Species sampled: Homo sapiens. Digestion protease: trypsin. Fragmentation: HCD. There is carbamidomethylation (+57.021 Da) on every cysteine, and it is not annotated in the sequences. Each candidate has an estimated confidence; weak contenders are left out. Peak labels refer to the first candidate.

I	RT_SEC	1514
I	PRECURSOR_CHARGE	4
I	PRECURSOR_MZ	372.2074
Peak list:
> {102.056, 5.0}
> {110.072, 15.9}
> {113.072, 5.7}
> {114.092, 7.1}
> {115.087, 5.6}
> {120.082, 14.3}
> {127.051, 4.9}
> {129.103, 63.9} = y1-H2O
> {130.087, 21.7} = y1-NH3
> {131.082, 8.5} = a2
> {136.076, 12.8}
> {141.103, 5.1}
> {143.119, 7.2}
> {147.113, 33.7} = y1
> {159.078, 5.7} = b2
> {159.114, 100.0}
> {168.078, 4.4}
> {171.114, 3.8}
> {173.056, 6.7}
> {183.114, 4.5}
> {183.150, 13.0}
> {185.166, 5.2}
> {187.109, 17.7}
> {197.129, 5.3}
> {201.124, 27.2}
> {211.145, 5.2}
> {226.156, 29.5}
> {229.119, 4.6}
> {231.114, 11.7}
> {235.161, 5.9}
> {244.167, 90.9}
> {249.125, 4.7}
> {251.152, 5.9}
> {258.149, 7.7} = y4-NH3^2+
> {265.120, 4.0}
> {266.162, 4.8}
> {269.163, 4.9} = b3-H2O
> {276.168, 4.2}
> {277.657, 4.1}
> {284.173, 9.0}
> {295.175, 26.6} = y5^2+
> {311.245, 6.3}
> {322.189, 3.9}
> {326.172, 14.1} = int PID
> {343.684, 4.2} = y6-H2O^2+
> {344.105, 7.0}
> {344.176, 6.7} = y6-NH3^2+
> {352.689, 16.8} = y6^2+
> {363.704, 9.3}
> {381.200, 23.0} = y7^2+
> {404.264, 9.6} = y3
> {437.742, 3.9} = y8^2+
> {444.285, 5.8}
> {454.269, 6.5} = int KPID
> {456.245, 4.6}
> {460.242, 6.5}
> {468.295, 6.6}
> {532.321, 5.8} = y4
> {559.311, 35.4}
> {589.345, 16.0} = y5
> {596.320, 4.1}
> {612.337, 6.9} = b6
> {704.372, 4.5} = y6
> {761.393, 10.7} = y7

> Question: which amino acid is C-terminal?
Lysine (K)

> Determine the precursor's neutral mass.
Multiplying (m/z − 1.00728) by 4 gives a neutral mass of 1484.800 Da.

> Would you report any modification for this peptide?
Yes, the peptide is modified: deamidation on N9.

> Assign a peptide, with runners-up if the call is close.
1. GTKPIDLGN(deam)GQTRK (99%)

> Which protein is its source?
Fumarylacetoacetase (FAH, P16930), residues 369 to 382.

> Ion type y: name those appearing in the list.
y1, y3, y4, y5, y6, y7 and y8.